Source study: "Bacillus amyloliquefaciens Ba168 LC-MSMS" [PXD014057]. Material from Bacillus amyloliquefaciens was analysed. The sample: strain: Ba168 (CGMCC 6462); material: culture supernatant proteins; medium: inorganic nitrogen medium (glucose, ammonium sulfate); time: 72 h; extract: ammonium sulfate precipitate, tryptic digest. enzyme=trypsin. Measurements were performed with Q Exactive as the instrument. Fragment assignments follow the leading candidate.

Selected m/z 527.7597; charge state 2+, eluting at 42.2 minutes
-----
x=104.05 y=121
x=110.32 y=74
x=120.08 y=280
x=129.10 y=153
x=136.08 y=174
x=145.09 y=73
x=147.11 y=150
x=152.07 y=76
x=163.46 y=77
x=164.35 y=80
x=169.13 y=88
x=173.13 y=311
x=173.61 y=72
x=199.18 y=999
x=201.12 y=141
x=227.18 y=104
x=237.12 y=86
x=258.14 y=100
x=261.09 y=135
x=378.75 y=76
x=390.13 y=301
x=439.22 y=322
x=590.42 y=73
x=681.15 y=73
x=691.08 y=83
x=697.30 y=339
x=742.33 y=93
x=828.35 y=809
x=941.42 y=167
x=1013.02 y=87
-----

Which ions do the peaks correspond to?
| m/z | ion |
|---|---|
| 199.18 | a2 |
| 828.35 | y6 |
| 697.30 | y5 |
| 439.22 | y3 |
| 390.13 | int(MEE) |
| 136.08 | imm(Y) |
| 941.42 | y7 |
| 129.10 | y1-H2O |
| 147.11 | y1 |
| 261.09 | int(ME) |
| 104.05 | imm(M) |
| 227.18 | b2 |
| 258.14 | y2-H2O |

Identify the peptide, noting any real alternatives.
LLMEEYEK
Chance of being right: 99%

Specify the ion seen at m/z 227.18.
m/z 227.18 is due to b2, that is, the first 2 residues (LL), charge 1+.

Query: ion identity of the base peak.
Peak m/z 199.18 -> a2: the first 2 residues (LL), charge 1+, minus CO.